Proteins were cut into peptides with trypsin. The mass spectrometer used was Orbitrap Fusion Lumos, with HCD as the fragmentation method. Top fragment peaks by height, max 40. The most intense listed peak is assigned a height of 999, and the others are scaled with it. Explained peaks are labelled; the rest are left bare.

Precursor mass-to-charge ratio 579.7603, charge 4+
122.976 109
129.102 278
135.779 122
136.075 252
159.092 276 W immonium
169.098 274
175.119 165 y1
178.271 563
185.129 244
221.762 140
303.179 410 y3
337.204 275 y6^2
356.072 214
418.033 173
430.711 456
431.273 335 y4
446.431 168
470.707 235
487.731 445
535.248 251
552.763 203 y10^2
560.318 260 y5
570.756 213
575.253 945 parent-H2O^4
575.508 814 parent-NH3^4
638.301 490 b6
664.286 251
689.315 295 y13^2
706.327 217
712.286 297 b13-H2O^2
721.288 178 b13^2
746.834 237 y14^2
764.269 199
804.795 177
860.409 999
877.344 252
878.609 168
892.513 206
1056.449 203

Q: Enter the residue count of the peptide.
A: Number of residues: 21.

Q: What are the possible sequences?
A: EAGRSHWDDGTNDSDLEKGAR [firm]

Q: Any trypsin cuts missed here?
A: missed=2; after R4 and K18.

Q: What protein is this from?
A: Microtubule-associated protein 1A (Map1a, Q9QYR6), residues 2069 to 2089.

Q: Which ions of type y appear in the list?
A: y1, y3, y4, y5, y6, y10, y13 and y14.